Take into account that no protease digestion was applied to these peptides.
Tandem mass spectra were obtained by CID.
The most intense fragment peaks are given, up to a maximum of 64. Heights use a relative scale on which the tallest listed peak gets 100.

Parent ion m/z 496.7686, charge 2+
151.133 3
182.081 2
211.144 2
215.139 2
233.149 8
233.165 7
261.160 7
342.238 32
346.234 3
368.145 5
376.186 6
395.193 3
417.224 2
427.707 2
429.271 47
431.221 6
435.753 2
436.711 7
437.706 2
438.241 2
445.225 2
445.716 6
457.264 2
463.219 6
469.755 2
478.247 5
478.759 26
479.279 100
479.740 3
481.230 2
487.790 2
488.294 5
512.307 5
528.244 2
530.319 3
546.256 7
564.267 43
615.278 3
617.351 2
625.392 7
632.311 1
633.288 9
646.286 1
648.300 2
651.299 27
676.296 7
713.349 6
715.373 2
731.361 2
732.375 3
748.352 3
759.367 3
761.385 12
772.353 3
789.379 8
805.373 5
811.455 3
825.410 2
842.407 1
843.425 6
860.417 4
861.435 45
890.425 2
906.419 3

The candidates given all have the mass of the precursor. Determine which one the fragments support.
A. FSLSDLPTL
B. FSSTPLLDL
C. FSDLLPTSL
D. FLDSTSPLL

Option D.

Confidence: 99%
Matched peaks:
ion	m/z
y3	342.238
y4	429.271
y5	530.319
y6	617.351
y7	732.375
b2	261.160
b3	376.186
b4	463.219
b5	564.267
b6	651.299
b7	748.352
b8	861.435
y5-H2O	512.307
b5-H2O	546.256
b6-H2O	633.288
b8-H2O	843.425
a2	233.165
internal PL	211.144
Probably co-isolated: IAIDVIDAY, charge 2, m/z 496.77; its peaks: y1 182.081, y3 368.145, y4 481.230, b6 625.392, b8 811.455